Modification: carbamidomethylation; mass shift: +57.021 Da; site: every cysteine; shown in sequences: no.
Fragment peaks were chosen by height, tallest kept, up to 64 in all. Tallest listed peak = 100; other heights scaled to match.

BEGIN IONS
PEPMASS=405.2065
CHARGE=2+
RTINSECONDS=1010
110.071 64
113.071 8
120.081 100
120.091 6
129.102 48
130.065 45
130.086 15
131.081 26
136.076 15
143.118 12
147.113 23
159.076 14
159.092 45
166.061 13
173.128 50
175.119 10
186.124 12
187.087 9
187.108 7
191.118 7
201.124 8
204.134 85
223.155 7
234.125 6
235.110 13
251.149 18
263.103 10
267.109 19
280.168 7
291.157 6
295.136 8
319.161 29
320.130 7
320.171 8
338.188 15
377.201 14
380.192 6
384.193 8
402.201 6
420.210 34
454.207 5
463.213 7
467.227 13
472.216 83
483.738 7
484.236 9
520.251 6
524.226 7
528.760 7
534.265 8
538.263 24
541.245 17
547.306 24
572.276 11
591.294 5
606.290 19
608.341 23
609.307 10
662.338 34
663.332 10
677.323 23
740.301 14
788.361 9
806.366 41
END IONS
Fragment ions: y1 +K at 147.113, y3 +TE at 377.201, y5 +GI at 547.306, y6 +N(deam) at 662.338, b2 +FN(deam) at 263.103, b3 +G at 320.130, b5 +IT at 534.265, y1-H2O at 129.102, y1-NH3 at 130.086, a2 at 235.110, imm(F) at 120.081
Potential peptides:
* FN(deam)GITEK, fair, 80%
* something unlisted, speculative, 20%
Measured neutral mass: 808.398 Da

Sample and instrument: The sample was sourced from Mus musculus. Recorded for this sample: material: primary myoblasts; genotype: floxed control (Tnf flox); time: 2 days differentiation; extract: nuclear protein fraction. The protease used was trypsin. Run on Orbitrap Exploris 480, fragmented with HCD.